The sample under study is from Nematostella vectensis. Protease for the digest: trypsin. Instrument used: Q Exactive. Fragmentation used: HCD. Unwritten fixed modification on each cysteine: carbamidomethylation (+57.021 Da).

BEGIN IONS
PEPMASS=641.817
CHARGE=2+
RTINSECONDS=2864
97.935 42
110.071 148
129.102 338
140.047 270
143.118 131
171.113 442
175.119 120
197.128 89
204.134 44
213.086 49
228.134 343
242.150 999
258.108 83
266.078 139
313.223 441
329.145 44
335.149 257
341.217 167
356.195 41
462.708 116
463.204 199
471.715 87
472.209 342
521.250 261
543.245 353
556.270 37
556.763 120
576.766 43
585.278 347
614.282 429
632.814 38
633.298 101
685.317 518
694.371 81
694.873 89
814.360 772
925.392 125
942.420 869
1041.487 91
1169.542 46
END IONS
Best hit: IGAVQEAAAHCR
Estimated probability: 99%
Other contenders: none
Formula: C52H87N19O17S
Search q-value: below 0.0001
From protein: Multifunctional protein CAD (NEMVEDRAFT_v1g189113, A7SF31)
Residues: 2014-2025
Neutral mass: 1281.619 Da
Residues the ladder does not order: none
Interpreted peaks:
175.119  y1+ +R
335.149  y2+ +C
472.209  y3+ +H
543.245  y4+ +A
614.282  y5+ +A
685.317  y6+ +A
814.360  y7+ +E
942.420  y8+ +Q
471.715  y8++
1041.487  y9+ +V
521.250  y9++
556.763  y10++ +A
1169.542  y11+ +G
585.278  y11++
171.113  b2+ +IG
242.150  b3+ +A
341.217  b4+ +V
925.392  y8-NH3+
462.708  y8-H2O++
463.204  y8-NH3++
576.766  y11-NH3++
143.118  a2+
313.223  a4+
632.814  p-H2O++
228.134  internal-VQ
258.108  internal-QE
329.145  internal-QEA
356.195  internal-GAVQ
110.071  imm. H